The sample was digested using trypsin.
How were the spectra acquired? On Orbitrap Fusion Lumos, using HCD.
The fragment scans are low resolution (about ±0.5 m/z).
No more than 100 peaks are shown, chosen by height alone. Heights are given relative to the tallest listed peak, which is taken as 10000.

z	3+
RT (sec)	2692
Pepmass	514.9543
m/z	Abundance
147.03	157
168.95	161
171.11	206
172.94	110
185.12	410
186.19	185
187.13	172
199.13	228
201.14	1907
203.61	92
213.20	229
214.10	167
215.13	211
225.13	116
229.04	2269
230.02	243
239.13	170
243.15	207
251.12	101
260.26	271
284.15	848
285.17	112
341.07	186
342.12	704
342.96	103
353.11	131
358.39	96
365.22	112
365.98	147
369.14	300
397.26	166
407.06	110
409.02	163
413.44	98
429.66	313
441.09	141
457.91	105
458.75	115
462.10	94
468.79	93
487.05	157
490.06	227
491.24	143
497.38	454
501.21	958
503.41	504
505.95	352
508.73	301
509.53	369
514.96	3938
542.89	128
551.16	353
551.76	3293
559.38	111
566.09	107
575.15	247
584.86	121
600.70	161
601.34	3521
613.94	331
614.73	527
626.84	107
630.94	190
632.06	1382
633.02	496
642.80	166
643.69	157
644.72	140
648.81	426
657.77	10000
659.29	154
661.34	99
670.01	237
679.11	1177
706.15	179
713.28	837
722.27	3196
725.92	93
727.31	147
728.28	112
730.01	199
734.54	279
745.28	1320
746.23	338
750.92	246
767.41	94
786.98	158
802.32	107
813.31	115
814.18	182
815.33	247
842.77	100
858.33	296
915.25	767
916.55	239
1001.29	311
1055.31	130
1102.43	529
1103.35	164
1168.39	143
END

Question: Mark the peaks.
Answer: y2 +LK 260.26, y7 815.33, y9 +GE 1001.29, y9 2+ 501.21, y10 +T 1102.43, y10 2+ 551.76, y11 2+ +V 601.34, y12 2+ +L 657.77, y13 2+ +E 722.27, b2 +VE 229.04, b3 +L 342.12, y2-NH3 243.15, y12-H2O 2+ 648.81, y13-H2O 2+ 713.28, a2 201.14, y10 isotope 1103.35

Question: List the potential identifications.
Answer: VELVTGEGDRLNLK, 99%

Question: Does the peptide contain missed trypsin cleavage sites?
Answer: Missed after R10; count 1.

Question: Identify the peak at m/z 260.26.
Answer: What appears at m/z 260.26 is y2, namely the last 2 residues (LK), charge 1+.

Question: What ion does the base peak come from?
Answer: Ion y12 2+ is the peak at m/z 657.77: the last 12 residues (LVTGEGDRLNLK), charge 2+.